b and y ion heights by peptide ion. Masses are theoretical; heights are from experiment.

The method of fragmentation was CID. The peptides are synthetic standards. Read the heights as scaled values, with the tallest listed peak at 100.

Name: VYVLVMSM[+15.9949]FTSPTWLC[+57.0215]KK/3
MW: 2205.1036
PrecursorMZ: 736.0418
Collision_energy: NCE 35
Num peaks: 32
263.139 44 b2
274.665 1 y4(2+)
275.208 1 y2
362.207 35 b3
367.705 4 y5(2+)
418.228 1 y6(2+)
435.238 4 y3
466.755 8 y7(2+)
475.292 30 b4
510.271 39 y8(2+)
548.323 7 y4
560.795 11 y9(2+)
574.360 30 b5
634.329 10 y10(2+)
705.400 33 b6
707.846 100 y11(2+)
751.363 83 y12(2+)
792.432 9 b7
835.449 4 y6
932.502 7 y7
939.468 6 b8
1019.534 2 y8
1030.506 3 b17(2+)
1054.025 23 y17(2+)
1086.536 3 b9
1120.582 1 y9
1187.584 11 b10
1267.650 1 y10
1274.616 2 b11
1472.716 1 b13
1501.718 1 y12
1658.796 1 b14

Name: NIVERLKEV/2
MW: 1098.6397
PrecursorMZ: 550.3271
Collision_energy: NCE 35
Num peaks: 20
228.134 22 b2
247.129 7 y2
306.677 1 b5(2+)
327.203 11 b3
375.224 11 y3
387.229 4 y6(2+)
427.266 7 b7(2+)
436.764 35 y7(2+)
456.245 7 b4
488.308 7 y4
491.788 100 b8(2+)
493.306 11 y8(2+)
612.346 5 b5
644.409 9 y5
725.430 10 b6
773.452 24 y6
853.525 43 b7
872.520 58 y7
982.568 4 b8
985.604 1 y8

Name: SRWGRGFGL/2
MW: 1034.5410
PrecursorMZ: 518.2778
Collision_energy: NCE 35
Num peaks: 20
189.123 17 y2
244.124 20 b4(2+)
244.140 20 b2
275.161 1 y5(2+)
322.175 28 b5(2+)
350.686 8 b6(2+)
393.213 6 y4
396.711 7 y7(2+)
424.220 10 b7(2+)
430.220 16 b3
452.730 26 b8(2+)
474.762 10 y8(2+)
487.241 13 b4
549.314 3 y5
606.336 35 y6
643.342 5 b5
700.364 1 b6
792.415 100 y7
847.432 1 b7
904.454 1 b8

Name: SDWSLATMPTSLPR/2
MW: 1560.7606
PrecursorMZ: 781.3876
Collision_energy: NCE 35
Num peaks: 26
272.172 17 y2
385.256 6 y3
389.146 2 b3
401.218 1 y7(2+)
472.288 3 y4
476.178 3 b4
487.260 1 y9(2+)
573.336 2 y5
587.318 1 y11(2+)
589.262 8 b5
660.299 16 b6
670.388 100 y6
680.358 7 y12(2+)
761.346 14 b7
801.429 30 y7
892.387 29 b8
902.476 38 y8
973.514 38 y9
989.440 1 b9
1086.598 6 y10
1090.487 2 b10
1173.630 4 y11
1177.519 5 b11
1290.604 19 b12
1359.709 1 y12
1387.656 3 b13

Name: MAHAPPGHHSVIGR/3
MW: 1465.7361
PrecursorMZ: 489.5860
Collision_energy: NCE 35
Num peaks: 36
173.116 1 y3(2+)
175.119 4 y1
203.085 1 b2
232.140 1 y2
266.166 1 y5(2+)
303.147 2 b6(2+)
334.696 28 y6(2+)
340.144 21 b3
345.224 4 y3
400.187 8 b8(2+)
403.225 5 y7(2+)
411.181 34 b4
431.736 4 y8(2+)
444.293 8 y4
468.716 24 b9(2+)
480.262 22 y9(2+)
508.234 3 b5
512.232 6 b10(2+)
528.789 100 y10(2+)
531.325 24 y5
561.767 2 b11(2+)
564.307 62 y11(2+)
605.286 3 b6
618.309 3 b12(2+)
632.837 10 y12(2+)
646.819 2 b13(2+)
662.308 3 b7
668.355 15 y13(2+)
668.384 15 y6
799.367 13 b8
805.443 1 y7
862.464 1 y8
959.517 1 y9
1056.570 1 y10
1122.526 1 b11
1127.607 1 y11

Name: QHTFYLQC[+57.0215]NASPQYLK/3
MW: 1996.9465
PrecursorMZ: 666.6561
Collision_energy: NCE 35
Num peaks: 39
260.197 5 y2
266.125 1 b2
276.163 1 y4(2+)
324.689 8 y5(2+)
367.172 1 b3
368.205 5 y6(2+)
395.698 7 b6(2+)
423.260 10 y3
459.727 19 b7(2+)
460.745 5 y8(2+)
514.241 2 b4
539.742 20 b8(2+)
540.761 27 y9(2+)
551.319 8 y4
596.764 15 b9(2+)
604.790 28 y10(2+)
632.282 100 b10(2+)
648.372 56 y5
661.332 1 y11(2+)
675.798 7 b11(2+)
677.304 9 b5
724.325 1 b12(2+)
735.404 94 y6
788.354 13 b13(2+)
790.388 16 b6
806.441 27 y7
816.398 2 y13(2+)
866.922 3 y14(2+)
869.886 23 b14(2+)
918.447 31 b7
920.484 26 y8
926.428 40 b15(2+)
935.451 1 y15(2+)
1078.477 3 b8
1080.514 24 y9
1192.520 1 b9
1208.573 1 y10
1263.557 1 b10
1350.590 1 b11

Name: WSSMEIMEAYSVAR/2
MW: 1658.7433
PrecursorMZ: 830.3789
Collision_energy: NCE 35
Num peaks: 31
246.156 4 y2
274.119 3 b2
345.224 6 y3
361.151 3 b3
398.203 1 y7(2+)
432.257 34 y4
463.724 1 y8(2+)
492.191 2 b4
520.266 1 y9(2+)
584.787 1 y10(2+)
595.320 44 y5
621.234 11 b5
650.307 1 y11(2+)
666.357 43 y6
693.823 2 y12(2+)
734.318 17 b6
737.339 1 y13(2+)
795.400 53 y7
865.358 9 b7
926.440 100 y8
994.401 9 b8
1039.524 62 y9
1065.438 13 b9
1168.567 31 y10
1228.501 16 b10
1299.607 11 y11
1315.533 4 b11
1386.639 23 y12
1414.602 2 b12
1473.671 6 y13
1485.639 4 b13

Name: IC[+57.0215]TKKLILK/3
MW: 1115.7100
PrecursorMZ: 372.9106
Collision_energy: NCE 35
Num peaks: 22
147.113 7 y1
187.144 1 y3(2+)
243.686 5 y4(2+)
252.136 1 b4(2+)
260.197 8 y2
274.122 12 b2
307.734 11 y5(2+)
316.183 10 b5(2+)
372.725 1 b6(2+)
373.281 1 y3
422.305 55 y7(2+)
429.267 5 b7(2+)
485.810 29 b8(2+)
486.365 29 y4
502.320 100 y8(2+)
503.265 46 b4
614.460 5 y5
631.360 5 b5
742.555 1 y6
744.444 3 b6
843.603 1 y7
857.528 3 b7

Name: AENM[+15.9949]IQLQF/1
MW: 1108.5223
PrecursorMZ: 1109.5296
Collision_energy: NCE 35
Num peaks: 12
315.130 1 b3
407.229 1 y3
462.165 5 b4
535.287 10 y4
575.249 13 b5
648.372 3 y5
703.308 29 b6
795.407 2 y6
816.392 85 b7
909.450 18 y7
944.451 100 b8
1038.492 1 y8

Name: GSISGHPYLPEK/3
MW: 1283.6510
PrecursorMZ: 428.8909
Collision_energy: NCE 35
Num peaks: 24
145.061 5 b2
147.113 1 y1
187.108 1 y3(2+)
243.650 1 y4(2+)
258.145 3 b3
270.132 1 b6(2+)
276.155 1 y2
345.177 8 b4
373.708 12 y6(2+)
402.198 1 b5
442.237 2 y7(2+)
456.732 1 b9(2+)
470.748 46 y8(2+)
486.292 1 y4
505.259 1 b10(2+)
539.257 1 b6
570.806 100 y10(2+)
614.322 1 y11(2+)
649.356 1 y5
746.408 3 y6
799.373 1 b8
883.467 1 y7
912.457 1 b9
940.489 1 y8

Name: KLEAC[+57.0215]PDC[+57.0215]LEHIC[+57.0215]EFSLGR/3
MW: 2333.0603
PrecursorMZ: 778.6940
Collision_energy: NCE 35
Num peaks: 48
232.140 1 y2
242.186 3 b2
290.166 1 y5(2+)
345.224 4 y3
350.178 1 b6(2+)
371.229 5 b3
432.257 8 y4
442.266 7 b4
487.707 2 b8(2+)
491.245 2 y8(2+)
544.249 1 b9(2+)
559.774 27 y9(2+)
579.325 19 y5
602.297 15 b5
608.770 2 b10(2+)
624.296 3 y10(2+)
677.300 40 b11(2+)
699.349 2 b6
708.367 13 y6
733.842 29 b12(2+)
760.853 49 y12(2+)
813.857 3 b13(2+)
814.376 22 b7
818.366 3 y13(2+)
866.893 90 y14(2+)
868.398 100 y7
878.379 10 b14(2+)
946.908 43 y15(2+)
951.913 5 b15(2+)
974.407 5 b8
981.482 32 y8
982.427 68 y16(2+)
995.429 3 b16(2+)
1046.948 72 y17(2+)
1051.971 6 b17(2+)
1080.482 4 b18(2+)
1087.491 4 b9
1103.490 66 y18(2+)
1118.541 18 y9
1216.534 19 b10
1247.584 7 y10
1353.593 1 b11
1360.668 2 y11
1466.677 1 b12
1520.698 1 y12
1635.725 1 y13
1732.778 2 y14
1755.750 1 b14

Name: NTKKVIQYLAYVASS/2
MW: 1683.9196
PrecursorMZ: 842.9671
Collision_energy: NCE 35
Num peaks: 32
264.119 1 y3
344.193 1 b3
363.187 4 y4
472.288 4 b4
488.285 2 b8(2+)
526.251 9 y5
544.827 3 b9(2+)
571.356 11 b5
580.345 7 b10(2+)
597.288 11 y6
661.877 20 b11(2+)
671.374 3 y12(2+)
684.440 25 b6
710.372 10 y7
711.411 84 b12(2+)
735.422 8 y13(2+)
746.930 88 b13(2+)
790.446 100 b14(2+)
812.499 22 b7
873.435 6 y8
975.562 20 b8
1001.494 7 y9
1088.646 34 b9
1114.578 3 y10
1159.683 35 b10
1213.646 1 y11
1322.747 20 b11
1341.741 4 y12
1421.815 5 b12
1469.836 1 y13
1492.852 2 b13
1579.884 1 b14

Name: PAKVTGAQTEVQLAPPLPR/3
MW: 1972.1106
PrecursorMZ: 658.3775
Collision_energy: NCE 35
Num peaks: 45
241.658 1 y4(2+)
272.172 2 y2
290.184 16 y5(2+)
297.192 4 b3
313.187 1 b7(2+)
325.703 1 y6(2+)
377.216 1 b8(2+)
382.245 1 y7(2+)
385.256 1 y3
396.261 2 b4
427.740 1 b9(2+)
446.274 1 y8(2+)
482.309 6 y4
492.261 3 b10(2+)
495.808 1 y9(2+)
497.308 2 b5
541.796 4 b11(2+)
554.330 1 b6
560.330 1 y10(2+)
579.361 100 y5
605.825 11 b12(2+)
610.854 1 y11(2+)
625.367 10 b7
650.398 28 y6
674.883 2 y12(2+)
697.886 48 b14(2+)
710.401 1 y13(2+)
746.412 1 b15(2+)
753.425 5 b8
763.482 11 y7
789.436 1 y15(2+)
794.938 1 b16(2+)
851.480 7 b17(2+)
854.473 2 b9
891.541 6 y8
903.018 1 y17(2+)
938.536 1 y18(2+)
983.516 3 b10
990.609 2 y9
1082.584 3 b11
1119.652 1 y10
1210.643 1 b12
1220.700 1 y11
1323.727 1 b13
1394.764 5 b14

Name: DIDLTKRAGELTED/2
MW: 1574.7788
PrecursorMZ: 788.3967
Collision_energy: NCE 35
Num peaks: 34
229.118 3 b2
263.087 1 y2
344.145 24 b3
364.135 4 y3
457.229 5 b4
457.259 5 b8(2+)
477.219 6 y4
485.769 2 b9(2+)
509.762 2 y9(2+)
550.291 9 b10(2+)
558.277 9 b5
560.286 4 y10(2+)
606.262 2 y5
606.833 9 b11(2+)
616.828 49 y11(2+)
657.357 14 b12(2+)
663.283 2 y6
674.341 21 y12(2+)
686.372 2 b6
721.878 38 b13(2+)
730.883 100 y13(2+)
734.320 4 y7
842.473 13 b7
890.421 29 y8
913.510 10 b8
970.532 12 b9
1018.516 21 y9
1099.574 25 b10
1119.564 26 y10
1212.658 18 b11
1232.648 4 y11
1313.706 2 b12
1347.675 6 y12
1442.749 1 b13